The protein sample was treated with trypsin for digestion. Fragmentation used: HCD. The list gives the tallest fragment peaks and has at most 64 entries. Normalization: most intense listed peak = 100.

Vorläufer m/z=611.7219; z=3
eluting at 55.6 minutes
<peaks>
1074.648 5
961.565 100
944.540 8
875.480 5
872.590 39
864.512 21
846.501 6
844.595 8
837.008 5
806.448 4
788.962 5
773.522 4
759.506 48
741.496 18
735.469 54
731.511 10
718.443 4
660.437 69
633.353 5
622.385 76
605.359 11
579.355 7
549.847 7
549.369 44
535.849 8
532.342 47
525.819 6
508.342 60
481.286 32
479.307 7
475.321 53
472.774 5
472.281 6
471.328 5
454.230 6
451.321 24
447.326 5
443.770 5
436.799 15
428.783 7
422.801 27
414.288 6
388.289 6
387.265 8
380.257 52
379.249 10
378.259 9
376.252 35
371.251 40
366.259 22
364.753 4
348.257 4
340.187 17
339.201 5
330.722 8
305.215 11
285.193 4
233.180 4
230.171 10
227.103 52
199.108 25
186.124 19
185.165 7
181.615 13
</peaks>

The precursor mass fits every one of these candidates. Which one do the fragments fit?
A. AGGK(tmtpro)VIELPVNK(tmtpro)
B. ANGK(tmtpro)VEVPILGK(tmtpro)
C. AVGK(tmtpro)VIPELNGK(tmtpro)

C: AVGK(tmtpro)VIPELNGK(tmtpro).

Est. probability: 99%
Peak assignments: 451.321 is y1, 508.342 is y2, 622.385 is y3, 735.469 is y4, 864.512 is y5, 961.565 is y6, 481.286 is y6++, 1074.648 is y7, 660.437 is b4, 330.722 is b4++, 759.506 is b5, 380.257 is b5++, 872.590 is b6, 436.799 is b6++, 549.847 is b8++, 605.359 is y3-NH3, 718.443 is y4-NH3, 846.501 is y5-H2O, 944.540 is y6-NH3, 472.281 is y6-H2O++, 472.774 is y6-NH3++, 741.496 is b5-H2O, 371.251 is b5-H2O++, 731.511 is a5, 844.595 is a6, 199.108 is PE-CO internal, 227.103 is PE internal, 340.187 is IPE internal, 454.230 is PELN internal, 305.215 is tag ion